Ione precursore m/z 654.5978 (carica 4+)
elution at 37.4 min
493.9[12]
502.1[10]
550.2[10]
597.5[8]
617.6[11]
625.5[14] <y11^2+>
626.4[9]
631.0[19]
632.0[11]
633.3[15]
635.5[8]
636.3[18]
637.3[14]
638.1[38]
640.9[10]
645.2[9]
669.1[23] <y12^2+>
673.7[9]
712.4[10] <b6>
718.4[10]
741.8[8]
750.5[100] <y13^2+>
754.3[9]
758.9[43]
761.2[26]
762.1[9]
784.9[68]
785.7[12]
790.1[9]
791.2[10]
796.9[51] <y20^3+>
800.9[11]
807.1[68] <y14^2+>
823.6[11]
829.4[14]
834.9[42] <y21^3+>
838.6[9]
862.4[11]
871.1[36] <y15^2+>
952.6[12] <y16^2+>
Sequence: INKNNQYQIYSTDIDKIFAQAK
Assignment confidence: probable
Competing matches: n/a
Formula: C117H183N31O37
Calculated mass: 2614.3391 Da
Protein match: Putative p76 membrane protein (MHJ_0494, Q4A9J1)
Observed mass: 2614.362 Da
Order not fixed by the main ion series: K3-Q6, T12-K22

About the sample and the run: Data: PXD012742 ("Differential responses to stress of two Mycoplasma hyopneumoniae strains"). Species listed for the study: Mesomycoplasma hyopneumoniae J and Mesomycoplasma hyopneumoniae 7448. The sample: strain: 7448; treatment: control (no stress). The peptides result from digestion with trypsin. Mass spectrometer LTQ Orbitrap Elite, fragmentation CID. Expect fragment mass errors of up to 0.5 m/z.